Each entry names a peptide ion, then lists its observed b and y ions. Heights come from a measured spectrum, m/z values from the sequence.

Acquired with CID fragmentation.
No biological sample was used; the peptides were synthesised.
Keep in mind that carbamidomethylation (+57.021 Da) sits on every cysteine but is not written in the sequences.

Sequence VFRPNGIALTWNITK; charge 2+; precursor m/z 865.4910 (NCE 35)
248.1605 9 y2
361.2445 13 y3
392.7269 3 b7++
403.2452 30 b3
428.2454 3 b8++
473.7715 1 y8++
475.2875 23 y4
484.7874 4 b9++
500.2980 1 b4
535.3113 9 b10++
614.3409 13 b5
615.8457 3 y11++
628.3510 14 b11++
661.3668 34 y5
664.3721 6 y12++
671.3624 14 b6
685.3724 43 b12++
741.9144 64 b13++
762.4145 51 y6
784.4464 61 b7
792.4383 33 b14++
815.9568 6 y14++
855.4835 40 b8
875.4985 11 y7
946.5356 31 y8
968.5676 100 b9
1059.6198 4 y9
1069.6152 81 b10
1116.6411 7 y10
1230.6841 1 y11
1255.6946 56 b11
1327.7368 54 y12
1369.7375 61 b12
1482.8217 90 b13
1483.8380 74 y13
1583.8693 26 b14

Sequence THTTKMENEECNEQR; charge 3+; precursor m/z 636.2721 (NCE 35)
221.1082 1 b4++
239.1139 16 b2
303.1775 10 y2
340.1616 2 b3
353.6505 1 y5++
432.2201 2 y3
546.2631 6 y4
601.2614 4 b10++
604.2358 3 y9++
681.2767 1 b11++
706.2937 13 y5
733.8036 3 y11++
784.3274 17 y12++
802.8194 7 b13++
829.3873 2 b7
835.3363 100 y6
866.8487 2 b14++
964.3789 4 y7
1078.4218 2 y8
1338.5049 1 y10

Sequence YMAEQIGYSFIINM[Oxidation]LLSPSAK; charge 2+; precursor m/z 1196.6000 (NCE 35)
366.1482 1 b3
402.2347 46 y4
489.2667 69 y5
495.1908 7 b4
545.3022 2 y10++
601.8443 6 y11++
602.3508 17 y6
623.2494 13 b5
675.3785 3 y12++
715.4349 13 y7
718.8945 8 y13++
736.3334 28 b6
793.3549 13 b7
800.4262 7 y14++
828.9369 1 y15++
862.4703 27 y8
885.4789 9 y16++
949.5082 13 y17++
956.4182 42 b8
976.5132 99 y9
1014.0295 14 y18++
1043.4503 23 b9
1049.5481 10 y19++
1089.5973 93 y10
1115.0684 10 y20++
1202.6813 4 y11
1303.6028 37 b11
1349.7498 52 y12
1416.6868 26 b12
1436.7817 84 y13
1530.7297 17 b13
1599.8451 27 y14
1656.8666 100 y15
1677.7651 6 b14
1769.9506 23 y16
1790.8492 12 b15
1898.0092 7 y17
1903.9332 30 b16
1990.9653 34 b17

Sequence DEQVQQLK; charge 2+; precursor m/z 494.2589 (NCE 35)
147.1128 8 y1
245.0768 39 b2
260.1969 17 y2
372.2242 35 y6++
373.1354 60 b3
388.2554 38 y3
436.7455 3 y7++
472.2038 66 b4
516.3140 100 y4
600.2624 16 b5
615.3824 80 y5
728.3210 13 b6
743.4410 79 y6
841.4050 47 b7

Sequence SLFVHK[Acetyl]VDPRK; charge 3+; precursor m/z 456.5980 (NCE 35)
201.1234 11 b2
303.2139 1 y2
348.1918 2 b3
400.2667 12 y3
427.2502 3 b7++
447.2602 2 b4
484.7636 2 b8++
510.8011 12 y8++
515.2936 1 y4
584.3191 100 b5
640.8773 1 y10++
968.5200 2 b8

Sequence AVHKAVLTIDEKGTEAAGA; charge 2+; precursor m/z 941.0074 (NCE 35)
308.1717 6 b3
418.1932 2 y5
436.2667 9 b4
507.3038 12 b5
524.8111 1 b10++
531.2591 2 y11++
576.2624 3 y7
589.3324 2 b11++
606.3722 25 b6
653.3799 2 b12++
687.8592 4 y14++
704.3574 10 y8
719.4563 36 b7
723.3777 3 y15++
732.4145 3 b14++
787.4252 8 y16++
796.9358 24 b15++
820.5040 20 b8
832.4543 41 b16++
833.4000 37 y9
855.9547 21 y17++
867.9729 100 b17++
896.4836 41 b18++
905.4889 7 y18++
933.5880 5 b9
948.4269 7 y10
1048.6150 30 b10
1061.5110 17 y11
1162.5586 38 y12
1177.6576 11 b11
1275.6427 31 y13
1305.7526 10 b12
1362.7739 2 b13
1374.7111 19 y14
1445.7482 24 y15
1463.8217 3 b14
1573.8431 6 y16
1592.8643 2 b15
1663.9014 2 b16

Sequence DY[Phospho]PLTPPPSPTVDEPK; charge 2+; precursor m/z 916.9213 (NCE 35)
359.0639 3 b2
456.1166 1 b3
569.2007 4 b4
582.3008 3 y11++
670.2484 32 b5
737.8930 11 y14++
767.3011 2 b6
785.4039 2 y7
859.4078 1 y15++
872.4360 1 y8
969.4888 1 y9
1066.5415 3 y10
1145.4915 2 b10
1163.5942 100 y11
1264.6420 4 y12

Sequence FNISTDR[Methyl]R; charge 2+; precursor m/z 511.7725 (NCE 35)
175.1190 11 y1
262.1186 36 b2
281.1588 1 y4++
324.6748 3 y5++
345.2357 100 y2
375.2027 13 b3
381.2169 10 y6++
438.2383 5 y7++
460.2627 3 y3
462.2347 9 b4
561.3104 2 y4
563.2824 1 b5
648.3423 5 y5
678.3093 35 b6
761.4265 2 y6
848.4261 8 b7

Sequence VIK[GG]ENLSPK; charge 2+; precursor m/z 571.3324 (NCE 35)
213.1598 8 b2
244.1656 15 y2
331.1976 23 y3
444.2816 3 y4
455.2976 23 b3
465.2562 100 y7++
521.7982 31 y8++
558.3246 12 y5
584.3402 4 b4
687.3672 44 y6
698.3832 2 b5
811.4672 20 b6
898.4993 18 b7
929.5051 55 y7
995.5520 2 b8

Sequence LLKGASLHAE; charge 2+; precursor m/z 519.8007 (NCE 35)
219.0975 6 y2
227.1754 7 b2
242.1681 5 b5++
314.1585 1 y6++
342.2262 2 b7++
355.2704 14 b3
356.1565 10 y3
406.7167 100 y8++
410.7556 38 b8++
412.2918 8 b4
446.2742 26 b9++
463.2587 20 y9++
469.2405 6 y4
483.3289 8 b5
556.2725 9 y5
570.3610 2 b6
627.3097 6 y6
683.4450 10 b7
684.3311 74 y7
812.4261 33 y8
820.5040 11 b8
891.5411 3 b9
925.5101 2 y9